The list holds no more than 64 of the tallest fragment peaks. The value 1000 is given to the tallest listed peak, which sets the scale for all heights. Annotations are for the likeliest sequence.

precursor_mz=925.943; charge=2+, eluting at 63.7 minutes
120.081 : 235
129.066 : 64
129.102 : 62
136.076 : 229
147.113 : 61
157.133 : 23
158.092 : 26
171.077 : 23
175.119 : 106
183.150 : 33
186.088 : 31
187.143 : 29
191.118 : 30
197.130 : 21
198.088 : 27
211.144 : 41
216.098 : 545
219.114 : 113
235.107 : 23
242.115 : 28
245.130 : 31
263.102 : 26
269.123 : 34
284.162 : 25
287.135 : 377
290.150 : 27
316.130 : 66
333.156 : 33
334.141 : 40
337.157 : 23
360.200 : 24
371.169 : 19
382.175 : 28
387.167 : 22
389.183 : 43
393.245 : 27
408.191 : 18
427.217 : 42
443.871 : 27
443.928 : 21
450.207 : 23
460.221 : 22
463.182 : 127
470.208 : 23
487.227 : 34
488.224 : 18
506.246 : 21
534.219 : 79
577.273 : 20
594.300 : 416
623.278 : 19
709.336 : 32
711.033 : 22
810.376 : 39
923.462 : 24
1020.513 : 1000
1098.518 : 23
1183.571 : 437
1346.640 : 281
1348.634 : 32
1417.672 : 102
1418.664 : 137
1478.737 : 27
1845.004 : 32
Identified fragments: 1020.513 (y9) | 216.098 (b2) | 1183.571 (y10) | 594.300 (y5) | 287.135 (b3) | 1346.640 (y11) | 120.081 (imm. F) | 136.076 (imm. Y) | 1418.664 (y12 iso1) | 219.114 (internal AF) | 175.119 (y1) | 1417.672 (y12) | 427.217 (internal PLTD) | 211.144 (internal PL) | 810.376 (y7) | 269.123 (b3-H2O) | 487.227 (b5-H2O) | 183.150 (internal PL-CO) | 333.156 (internal NAF) | 186.088 (internal NA) | 191.118 (internal AF-CO) | 382.175 (internal FAY) | 198.088 (b2-H2O) | 290.150 (internal AFA) | 263.102 (internal DF) | 158.092 (y1-NH3) | 923.462 (y8) | 360.200 (y3) | 235.107 (internal AY) | 577.273 (y5-NH3)
Putative peptide: TNAFAYYPLTDFSGQR - 99%
Backbone bonds with an ion: 11 of 15
Observed mass: 1849.871 Da

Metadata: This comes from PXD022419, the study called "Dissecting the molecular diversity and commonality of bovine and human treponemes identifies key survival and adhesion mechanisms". The digestion used trypsin. The mass spectrometer used for acquisition was Q Exactive.